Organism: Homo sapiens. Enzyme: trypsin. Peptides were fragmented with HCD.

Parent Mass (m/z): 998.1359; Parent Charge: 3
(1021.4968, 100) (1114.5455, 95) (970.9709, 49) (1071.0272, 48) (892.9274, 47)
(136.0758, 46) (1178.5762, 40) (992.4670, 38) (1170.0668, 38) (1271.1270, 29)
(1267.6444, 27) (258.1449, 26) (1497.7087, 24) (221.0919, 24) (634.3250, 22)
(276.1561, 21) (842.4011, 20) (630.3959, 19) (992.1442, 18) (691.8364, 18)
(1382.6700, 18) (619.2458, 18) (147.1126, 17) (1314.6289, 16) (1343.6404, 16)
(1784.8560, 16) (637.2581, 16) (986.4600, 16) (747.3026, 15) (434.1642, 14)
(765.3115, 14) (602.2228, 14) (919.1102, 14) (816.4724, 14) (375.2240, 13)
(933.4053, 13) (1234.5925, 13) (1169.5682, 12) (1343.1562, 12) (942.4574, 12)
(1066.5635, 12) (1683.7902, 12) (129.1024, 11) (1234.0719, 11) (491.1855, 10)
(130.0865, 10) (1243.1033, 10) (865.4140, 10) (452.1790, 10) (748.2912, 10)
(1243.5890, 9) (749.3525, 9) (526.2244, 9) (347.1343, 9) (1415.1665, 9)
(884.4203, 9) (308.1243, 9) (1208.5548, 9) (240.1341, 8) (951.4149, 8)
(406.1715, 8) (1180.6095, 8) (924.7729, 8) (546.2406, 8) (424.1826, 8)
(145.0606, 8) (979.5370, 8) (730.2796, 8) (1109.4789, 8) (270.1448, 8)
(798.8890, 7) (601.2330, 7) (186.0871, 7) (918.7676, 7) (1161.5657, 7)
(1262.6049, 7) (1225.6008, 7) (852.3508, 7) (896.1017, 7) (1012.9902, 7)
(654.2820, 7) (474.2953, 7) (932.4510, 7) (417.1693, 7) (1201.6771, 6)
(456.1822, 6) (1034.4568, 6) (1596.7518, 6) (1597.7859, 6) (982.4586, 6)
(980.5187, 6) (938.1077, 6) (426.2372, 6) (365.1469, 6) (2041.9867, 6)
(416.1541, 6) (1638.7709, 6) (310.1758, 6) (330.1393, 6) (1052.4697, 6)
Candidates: {"YGSGSGQQSVTGVTSVDDSNSYWRIR(cit)GK": 0.75, "YGSGSGQQSVTGVTSVDDSNSYWR(cit)IRGK": 0.25}
The site of the modification is ambiguous.
Source protein: Stromal cell-derived factor 2 (SDF2, Q99470)
Precursor neutral mass: 2991.386 Da
Annotated peaks for the leading candidate:
129.1024: y1-H2O
130.0865: y1-NH3
136.0758: imm. Y
145.0606: int(GS)
147.1126: y1
186.0871: int(GQ)
221.0919: b2
240.1341: int(VTG-H2O)
258.1449: int(VTG)
308.1243: b3
330.1393: int(GSGQ)
347.1343: b4-H2O
365.1469: b4
424.1826: a5
434.1642: b5-H2O
452.1790: b5
474.2953: y4
491.1855: b6-H2O
619.2458: b7-H2O
630.3959: y5
634.3250: y10++
637.2581: b7
691.8364: y11++
747.3026: b8-H2O
748.2912: b8-NH3
749.3525: y12++
765.3115: b8
798.8890: y13++
816.4724: y6
842.4011: y14++
852.3508: b9
884.4203: y15-NH3++
892.9274: y15++
924.7729: y26+++
933.4053: b10-H2O
942.4574: y16++
951.4149: b10
970.9709: y17++
979.5370: y7
992.1442: parent-H2O+++
992.4670: parent-NH3+++
1012.9902: y18-NH3++
1021.4968: y18++
1034.4568: b11-H2O
1052.4697: b11
1066.5635: y8
1071.0272: y19++
1109.4789: b12
1114.5455: y20++
1169.5682: y21-H2O++
1170.0668: y21-NH3++
1178.5762: y21++
1180.6095: y9
1208.5548: b13
1234.0719: y22-NH3++
1262.6049: y23-NH3++
1267.6444: y10
1271.1270: y23++
1314.6289: y24++
1343.1562: y25++
1382.6700: y11
1415.1665: y27++
1497.7087: y12
1596.7518: y13
1683.7902: y14
1784.8560: y15
2041.9867: y18